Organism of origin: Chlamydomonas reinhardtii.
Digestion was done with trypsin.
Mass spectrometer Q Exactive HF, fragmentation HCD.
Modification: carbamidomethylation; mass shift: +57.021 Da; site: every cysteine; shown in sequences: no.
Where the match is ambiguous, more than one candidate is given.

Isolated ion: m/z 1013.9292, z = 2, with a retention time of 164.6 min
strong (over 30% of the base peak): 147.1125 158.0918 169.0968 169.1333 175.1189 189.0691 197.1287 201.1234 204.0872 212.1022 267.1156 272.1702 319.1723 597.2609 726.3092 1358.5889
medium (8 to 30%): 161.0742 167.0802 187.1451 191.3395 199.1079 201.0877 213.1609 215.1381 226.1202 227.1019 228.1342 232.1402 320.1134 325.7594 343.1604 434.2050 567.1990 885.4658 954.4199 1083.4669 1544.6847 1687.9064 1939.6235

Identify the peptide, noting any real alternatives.
GMMYSVFQELDEYDSGR
Probability correct: 0.99
Not ruled out: none found

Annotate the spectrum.
| m/z | ion |
|---|---|
| 158.09 | y1-NH3+ |
| 161.07 | a2+ |
| 175.12 | y1+ |
| 189.07 | b2+ |
| 232.14 | y2+ |
| 319.17 | y3+ |
| 320.11 | b3+ |
| 434.21 | y4+ |
| 597.26 | y5+ |
| 726.31 | y6+ |
| 954.42 | y8+ |
| 1083.47 | y9+ |
| 1358.59 | y11+ |
| 1544.68 | y13+ |

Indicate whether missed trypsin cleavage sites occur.
No missed cleavages.

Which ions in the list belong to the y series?
y1, y2, y3, y4, y5, y6, y8, y9, y11 and y13.